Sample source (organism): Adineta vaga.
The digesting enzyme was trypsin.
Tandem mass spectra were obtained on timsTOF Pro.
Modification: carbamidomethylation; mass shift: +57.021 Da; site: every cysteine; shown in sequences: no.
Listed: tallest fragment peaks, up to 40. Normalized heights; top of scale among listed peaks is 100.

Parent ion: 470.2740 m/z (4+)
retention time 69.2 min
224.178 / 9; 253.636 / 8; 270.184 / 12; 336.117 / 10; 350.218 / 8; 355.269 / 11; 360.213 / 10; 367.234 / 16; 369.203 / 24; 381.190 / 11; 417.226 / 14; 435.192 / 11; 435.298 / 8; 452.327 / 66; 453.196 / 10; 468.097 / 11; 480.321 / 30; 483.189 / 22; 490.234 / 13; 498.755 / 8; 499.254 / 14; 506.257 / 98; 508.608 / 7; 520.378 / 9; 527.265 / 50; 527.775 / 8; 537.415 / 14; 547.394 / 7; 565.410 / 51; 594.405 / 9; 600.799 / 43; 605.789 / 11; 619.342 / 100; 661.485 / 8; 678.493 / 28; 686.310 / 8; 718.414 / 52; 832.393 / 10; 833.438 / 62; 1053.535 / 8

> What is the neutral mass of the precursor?
Mass (neutral) 1877.067 Da, computed as (m/z − 1.00728) × 4.

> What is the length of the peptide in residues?
It has 16 residues.

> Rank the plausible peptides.
LKIPLIFGYDVIHGHR
Confidence: secure

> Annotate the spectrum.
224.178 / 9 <b2-18>; 253.636 / 8 <y4^2+>; 270.184 / 12 <none>; 336.117 / 10 <internal GYD>; 350.218 / 8 <internal VIH>; 355.269 / 11 <b3>; 360.213 / 10 <none>; 367.234 / 16 <none>; 369.203 / 24 <y3>; 381.190 / 11 <none>; 417.226 / 14 <y7^2+>; 435.192 / 11 <none>; 435.298 / 8 <b4-17>; 452.327 / 66 <b4>; 453.196 / 10 <none>; 468.097 / 11 <none>; 480.321 / 30 <none>; 483.189 / 22 <internal FGYD>; 490.234 / 13 <y8-17^2+>; 498.755 / 8 <y8^2+>; 499.254 / 14 <none>; 506.257 / 98 <y4>; 508.608 / 7 <y13^3+>; 520.378 / 9 <none>; 527.265 / 50 <y9^2+>; 527.775 / 8 <none>; 537.415 / 14 <a5>; 547.394 / 7 <b5-18>; 565.410 / 51 <b5>; 594.405 / 9 <none>; 600.799 / 43 <y10^2+>; 605.789 / 11 <none>; 619.342 / 100 <y5>; 661.485 / 8 <none>; 678.493 / 28 <b6>; 686.310 / 8 <none>; 718.414 / 52 <y6>; 832.393 / 10 <none>; 833.438 / 62 <y7>; 1053.535 / 8 <y9>

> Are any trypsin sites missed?
Cleavage was missed after K2, for a total of 1.

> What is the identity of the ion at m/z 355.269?
m/z 355.269 is b3: the first 3 residues (LKI), charge 1+.